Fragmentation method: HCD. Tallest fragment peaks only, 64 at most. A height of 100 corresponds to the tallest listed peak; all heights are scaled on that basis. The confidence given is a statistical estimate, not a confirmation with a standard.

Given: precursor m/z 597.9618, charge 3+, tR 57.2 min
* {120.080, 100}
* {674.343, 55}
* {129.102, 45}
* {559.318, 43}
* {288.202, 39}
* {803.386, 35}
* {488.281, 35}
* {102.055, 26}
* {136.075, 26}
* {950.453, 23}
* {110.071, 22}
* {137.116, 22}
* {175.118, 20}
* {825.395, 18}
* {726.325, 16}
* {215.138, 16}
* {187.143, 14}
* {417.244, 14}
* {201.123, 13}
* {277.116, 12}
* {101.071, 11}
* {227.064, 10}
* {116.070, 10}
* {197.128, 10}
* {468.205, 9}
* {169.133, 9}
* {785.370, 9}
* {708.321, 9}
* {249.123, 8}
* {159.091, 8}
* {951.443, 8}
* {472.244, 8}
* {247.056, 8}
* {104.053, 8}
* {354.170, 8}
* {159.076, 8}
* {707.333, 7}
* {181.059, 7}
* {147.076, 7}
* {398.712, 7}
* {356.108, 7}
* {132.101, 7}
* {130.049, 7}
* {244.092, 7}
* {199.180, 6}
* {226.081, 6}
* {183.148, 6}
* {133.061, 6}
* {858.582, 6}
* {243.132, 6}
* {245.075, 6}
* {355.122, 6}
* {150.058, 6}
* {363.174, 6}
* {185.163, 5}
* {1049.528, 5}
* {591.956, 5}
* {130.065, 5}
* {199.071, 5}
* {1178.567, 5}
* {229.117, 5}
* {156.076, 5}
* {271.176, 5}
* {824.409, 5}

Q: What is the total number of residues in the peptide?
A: It contains 15 residues.

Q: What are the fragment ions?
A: 175.118 (y1) | 288.202 (y2) | 417.244 (y3) | 488.281 (y4) | 559.318 (y5) | 674.343 (y6) | 803.386 (y7) | 950.453 (y8) | 1049.528 (y9) | 1178.567 (y10) | 244.092 (b2) | 271.176 (y2-NH3) | 785.370 (y7-H2O) | 226.081 (b2-H2O) | 227.064 (b2-NH3) | 355.122 (b3-H2O) | 356.108 (b3-NH3) | 468.205 (b4-H2O) | 726.325 (b6-NH3) | 363.174 (b6-H2O²⁺) | 824.409 (b7-H2O) | 825.395 (b7-NH3) | 101.071 (a1) | 591.956 (precursor-H2O³⁺) | 201.123 (int(EV-CO)) | 215.138 (int(EL-CO)) | 229.117 (int(EV)) | 243.132 (int(EL)) | 245.075 (int(DE)) | 249.123 (int(FE-CO)) | 277.116 (int(FE)) | 102.055 (Imm-E) | 120.080 (Imm-F)

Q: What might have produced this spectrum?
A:
1. QDELKEVFEDAAEIR (prob. 99%)

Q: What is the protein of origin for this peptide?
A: Nucleolin (NCL, P19338), residues 406 to 420.

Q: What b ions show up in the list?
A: b2.